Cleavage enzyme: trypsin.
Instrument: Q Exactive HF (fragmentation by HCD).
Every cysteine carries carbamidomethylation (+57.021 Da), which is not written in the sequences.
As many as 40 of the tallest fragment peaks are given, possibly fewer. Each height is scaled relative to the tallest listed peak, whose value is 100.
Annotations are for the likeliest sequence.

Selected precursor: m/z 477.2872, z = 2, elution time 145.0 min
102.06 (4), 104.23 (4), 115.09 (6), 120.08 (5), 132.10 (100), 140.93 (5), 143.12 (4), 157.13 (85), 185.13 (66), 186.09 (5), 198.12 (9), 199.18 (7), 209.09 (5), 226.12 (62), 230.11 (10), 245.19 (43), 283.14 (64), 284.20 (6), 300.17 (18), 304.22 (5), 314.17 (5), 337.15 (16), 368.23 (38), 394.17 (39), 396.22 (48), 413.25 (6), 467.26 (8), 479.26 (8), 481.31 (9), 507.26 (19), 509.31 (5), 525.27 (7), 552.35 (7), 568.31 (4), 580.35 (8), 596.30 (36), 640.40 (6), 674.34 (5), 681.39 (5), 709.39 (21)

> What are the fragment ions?
y_1 (132.10) | y_2 (245.19) | y_6 (640.40) | b_2 (185.13) | b_3 (314.17) | b_6 (596.30) | b_7 (709.39) | a_2 (157.13) | a_6 (568.31) | a_7 (681.39) | int(QG) (186.09) | int(PQ-CO) (198.12) | int(PQ) (226.12) | int(PQG) (283.14) | int(GLL) (284.20) | int(PQGL) (396.22) | int(PQGLL) (509.31) | immonium E (102.06)

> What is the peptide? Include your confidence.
{"ALEPQGLLL": "very high, 98%"}